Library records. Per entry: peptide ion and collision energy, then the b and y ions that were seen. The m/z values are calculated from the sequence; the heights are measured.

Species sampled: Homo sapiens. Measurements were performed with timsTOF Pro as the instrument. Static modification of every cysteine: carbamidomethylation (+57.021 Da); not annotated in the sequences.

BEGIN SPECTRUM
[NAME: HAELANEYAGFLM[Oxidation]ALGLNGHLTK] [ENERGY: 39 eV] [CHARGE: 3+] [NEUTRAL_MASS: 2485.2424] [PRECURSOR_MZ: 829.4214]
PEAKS
> 209.103/0.46 b2
> 226.119/0.34 b4++
> 248.160/0.34 y2
> 338.146/0.27 b3
> 361.245/0.28 y3
> 383.180/0.91 b7++
> 420.240/0.30 y8++
> 451.230/0.26 b4
> 464.712/0.56 b8++
> 476.782/0.56 y9++
> 498.303/0.31 y4
> 500.230/0.80 b9++
> 512.301/0.31 y10++
> 522.267/0.82 b5
> 528.741/0.63 b10++
> 555.325/0.33 y5
> 585.819/0.30 y11++
> 602.275/1.00 b11++
> 636.310/0.13 b6
> 642.361/0.78 y12++
> 658.817/0.39 b12++
> 669.368/0.31 y6
> 715.895/0.33 y13++
> 732.335/0.38 b13++
> 765.353/0.59 b7
> 779.924/0.37 y15++
> 782.452/0.43 y7
> 824.395/0.22 b15++
> 839.473/0.57 y8
> 861.456/0.34 y16++
> 909.448/0.38 b17++
> 928.416/0.24 b8
> 952.557/0.31 y9
> 982.999/0.29 y18++
> 999.453/0.60 b9
> 1018.517/0.07 y19++
> 1023.595/0.28 y10
> 1056.474/0.45 b10
> 1075.059/0.54 y20++
> 1139.580/0.11 y21++
> 1170.630/0.28 y11
> 1175.099/0.14 y22++
> 1203.543/0.32 b11
> 1283.714/0.16 y12
> 1316.627/0.30 b12
> 1430.782/0.21 y13
> 1487.804/0.13 y14
END SPECTRUM

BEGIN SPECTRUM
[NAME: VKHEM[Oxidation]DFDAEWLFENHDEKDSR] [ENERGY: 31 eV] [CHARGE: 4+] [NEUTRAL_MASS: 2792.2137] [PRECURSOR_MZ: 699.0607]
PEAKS
> 228.171/0.23 b2
> 262.151/0.39 y2
> 317.661/0.26 y5++
> 365.230/0.24 b3
> 378.671/0.21 b6++
> 443.704/0.31 y7++
> 452.205/0.24 b7++
> 494.272/0.08 b4
> 500.726/0.38 y8++
> 505.273/0.15 y4
> 509.719/0.97 b8++
> 545.237/0.43 b9++
> 565.247/0.77 y9++
> 609.758/0.45 b10++
> 634.315/0.34 y5
> 638.781/1.00 y10++
> 641.308/0.21 b5
> 695.323/0.94 y11++
> 702.798/0.37 b11++
> 749.342/0.29 y6
> 756.334/0.04 b6
> 759.340/0.24 b12++
> 788.363/0.47 y12++
> 832.874/0.10 b13++
> 852.884/0.07 y13++
> 886.401/0.26 y7
> 888.403/0.31 y14++
> 903.403/0.09 b7
> 945.916/0.20 y15++
> 954.417/0.09 b15++
> 1000.444/0.27 y8
> 1018.430/0.16 b8
> 1019.451/0.13 y16++
> 1076.964/0.19 y17++
> 1089.467/0.11 b9
> 1129.487/0.04 y9
> 1218.510/0.24 b10
> 1276.555/0.07 y10
> 1389.639/0.07 y11
> 1404.589/0.07 b11
END SPECTRUM

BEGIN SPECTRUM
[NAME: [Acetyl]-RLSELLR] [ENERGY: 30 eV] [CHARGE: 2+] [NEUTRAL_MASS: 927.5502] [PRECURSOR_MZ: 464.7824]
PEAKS
> 288.203/0.30 y2
> 312.203/0.14 b2
> 401.287/0.27 y3
> 528.278/0.28 b4
> 530.330/0.16 y4
> 617.362/1.00 y5
> 641.362/0.36 b5
> 730.446/0.25 y6
> 754.446/0.20 b6
END SPECTRUM

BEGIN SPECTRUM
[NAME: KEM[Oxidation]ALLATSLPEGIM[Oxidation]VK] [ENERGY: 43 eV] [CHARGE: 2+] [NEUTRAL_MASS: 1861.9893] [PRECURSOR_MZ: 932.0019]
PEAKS
> 393.217/0.57 y3
> 476.217/0.76 b4
> 563.322/0.86 y5
> 589.301/0.68 b5
> 702.385/0.12 b6
> 773.423/0.58 b7
> 789.417/1.00 y7
> 874.470/0.31 b8
> 902.502/0.24 y8
> 961.502/0.69 b9
> 989.534/0.14 y9
> 1161.618/0.15 y11
> 1274.702/0.85 y12
END SPECTRUM

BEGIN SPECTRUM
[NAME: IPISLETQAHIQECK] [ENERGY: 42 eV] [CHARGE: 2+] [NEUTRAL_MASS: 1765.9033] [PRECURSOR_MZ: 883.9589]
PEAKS
> 211.144/1.00 b2
> 307.143/0.81 y2
> 324.228/0.51 b3
> 411.260/0.50 b4
> 436.186/0.66 y3
> 524.344/0.57 b5
> 564.245/0.79 y4
> 653.387/0.50 b6
> 677.329/0.38 y5
> 754.435/0.45 b7
> 814.388/0.23 y6
> 882.493/0.57 b8
> 885.425/0.50 y7
> 953.530/0.56 b9
> 1013.483/0.22 y8
> 1090.589/0.43 b10
> 1114.531/0.51 y9
> 1203.673/0.42 b11
> 1243.574/0.42 y10
> 1331.732/0.32 b12
> 1356.658/0.33 y11
> 1443.690/0.54 y12
> 1460.774/0.27 b13
END SPECTRUM

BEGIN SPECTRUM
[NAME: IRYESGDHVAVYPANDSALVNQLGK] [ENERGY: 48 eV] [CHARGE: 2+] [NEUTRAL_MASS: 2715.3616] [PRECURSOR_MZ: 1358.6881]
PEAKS
> 559.320/0.38 y5
> 658.388/1.00 y6
> 821.379/0.58 b7
> 842.509/0.36 y8
> 929.541/0.81 y9
> 958.438/0.34 b8
> 1057.506/0.66 b9
END SPECTRUM

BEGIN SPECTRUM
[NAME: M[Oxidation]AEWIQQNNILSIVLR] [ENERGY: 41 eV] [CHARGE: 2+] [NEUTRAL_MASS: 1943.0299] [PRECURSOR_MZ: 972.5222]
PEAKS
> 219.080/0.38 b2
> 288.203/0.24 y2
> 348.122/1.00 b3
> 387.271/0.53 y3
> 500.355/0.32 y4
> 534.202/0.42 b4
> 587.388/0.65 y5
> 647.286/0.44 b5
> 700.472/0.42 y6
> 775.344/0.05 b6
> 813.556/0.14 y7
> 903.403/0.21 b7
> 927.599/0.22 y8
> 1017.446/0.11 b8
> 1041.641/0.10 y9
> 1131.489/0.05 b9
> 1169.700/0.20 y10
> 1244.573/0.19 b10
> 1297.759/0.17 y11
> 1410.843/0.26 y12
> 1656.841/0.24 b14
END SPECTRUM

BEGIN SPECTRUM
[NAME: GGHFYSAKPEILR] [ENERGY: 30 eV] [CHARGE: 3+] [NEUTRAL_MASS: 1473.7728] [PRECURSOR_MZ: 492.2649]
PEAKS
> 252.109/0.20 b3
> 288.203/0.07 y2
> 314.195/0.05 y5++
> 325.140/0.01 b6++
> 360.659/0.05 b7++
> 378.242/0.07 y6++
> 399.178/0.18 b4
> 401.287/0.17 y3
> 457.277/0.03 y8++
> 473.233/0.03 b9++
> 530.330/0.47 y4
> 537.754/0.02 b10++
> 538.809/0.01 y9++
> 562.241/0.10 b5
> 594.296/0.03 b11++
> 612.343/0.03 y10++
> 627.382/1.00 y5
> 649.273/0.06 b6
> 720.310/0.05 b7
> 755.477/0.06 y6
> 826.515/0.03 y7
> 848.405/0.02 b8
> 913.547/0.05 y8
> 1076.610/0.02 y9
END SPECTRUM

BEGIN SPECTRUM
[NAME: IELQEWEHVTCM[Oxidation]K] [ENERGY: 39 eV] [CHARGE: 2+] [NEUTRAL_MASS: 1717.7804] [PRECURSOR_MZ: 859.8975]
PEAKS
> 243.134/0.38 b2
> 294.148/1.00 y2
> 356.218/0.95 b3
> 454.179/0.51 y3
> 484.277/0.59 b4
> 555.227/0.57 y4
> 613.319/0.53 b5
> 654.295/0.81 y5
> 791.354/0.66 y6
> 799.398/0.23 b6
> 920.396/0.84 y7
> 928.441/0.53 b7
> 1065.500/0.66 b8
> 1106.476/0.11 y8
> 1164.568/0.37 b9
> 1235.518/0.16 y9
> 1265.616/0.22 b10
> 1363.577/0.44 y10
> 1425.647/0.41 b11
END SPECTRUM

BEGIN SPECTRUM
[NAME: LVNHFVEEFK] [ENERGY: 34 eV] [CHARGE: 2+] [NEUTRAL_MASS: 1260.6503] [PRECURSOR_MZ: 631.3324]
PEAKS
> 213.160/0.17 b2
> 294.181/1.00 y2
> 327.203/0.13 b3
> 423.224/0.14 y3
> 464.262/0.32 b4
> 552.266/0.22 y4
> 611.330/0.39 b5
> 651.335/0.36 y5
> 710.398/0.62 b6
> 798.403/0.34 y6
> 839.441/0.25 b7
> 935.462/0.25 y7
> 968.484/0.15 b8
> 1049.505/0.19 y8
> 1115.552/0.14 b9
> 1148.573/0.07 y9
END SPECTRUM

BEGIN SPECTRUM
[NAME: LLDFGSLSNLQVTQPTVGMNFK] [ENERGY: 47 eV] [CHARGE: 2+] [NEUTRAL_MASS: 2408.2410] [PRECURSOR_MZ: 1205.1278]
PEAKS
> 342.202/0.48 b3
> 408.224/0.52 y3
> 489.271/0.54 b4
> 539.265/0.17 y4
> 546.292/0.42 b5
> 596.286/1.00 y5
> 633.324/0.46 b6
> 695.354/0.44 y6
> 746.408/0.09 b7
> 796.402/0.35 y7
> 833.440/0.17 b8
> 893.455/0.52 y8
> 947.483/0.34 b9
> 1021.514/0.49 y9
> 1060.567/0.20 b10
> 1122.561/0.30 y10
> 1188.626/0.18 b11
> 1221.630/0.41 y11
> 1287.694/0.08 b12
> 1349.688/0.19 y12
> 1388.742/0.24 b13
> 1462.772/0.08 y13
> 1516.801/0.18 b14
> 1663.847/0.34 y15
END SPECTRUM

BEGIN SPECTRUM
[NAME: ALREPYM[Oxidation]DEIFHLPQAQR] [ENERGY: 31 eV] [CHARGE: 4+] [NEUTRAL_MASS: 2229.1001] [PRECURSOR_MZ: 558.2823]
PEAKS
> 300.167/0.38 y5++
> 303.178/0.17 y2
> 341.230/0.29 b3
> 365.698/0.36 b6++
> 374.215/0.39 y3
> 425.238/0.41 y7++
> 439.215/0.17 b7++
> 470.272/0.73 b4
> 498.772/0.45 y8++
> 502.273/0.22 y4
> 555.314/0.16 y9++
> 561.250/0.21 b9++
> 567.325/0.10 b5
> 599.326/1.00 y5
> 677.349/0.22 y11++
> 712.410/0.40 y6
> 730.388/0.28 b6
> 750.867/0.10 y12++
> 759.856/0.10 b12++
> 849.469/0.21 y7
> 877.424/0.16 b7
> 996.537/0.04 y8
> 1109.621/0.21 y9
> 1234.577/0.15 b10
> 1353.691/0.05 y11
> 1381.646/0.04 b11
END SPECTRUM

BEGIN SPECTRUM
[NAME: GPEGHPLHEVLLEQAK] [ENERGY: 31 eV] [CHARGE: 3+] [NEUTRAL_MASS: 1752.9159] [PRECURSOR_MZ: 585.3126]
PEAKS
> 413.204/0.89 b8++
> 475.251/0.56 y4
> 477.725/0.84 b9++
> 527.259/0.80 b10++
> 533.798/0.46 y9++
> 575.257/0.23 b6
> 583.801/0.94 b11++
> 588.335/1.00 y5
> 638.867/0.54 y11++
> 640.343/0.46 b12++
> 688.341/0.60 b7
> 701.419/0.76 y6
> 735.907/0.60 y13++
> 800.428/0.41 y14++
> 800.488/0.14 y7
> 929.530/0.25 y8
> 954.443/0.13 b9
> 1066.589/0.57 y9
END SPECTRUM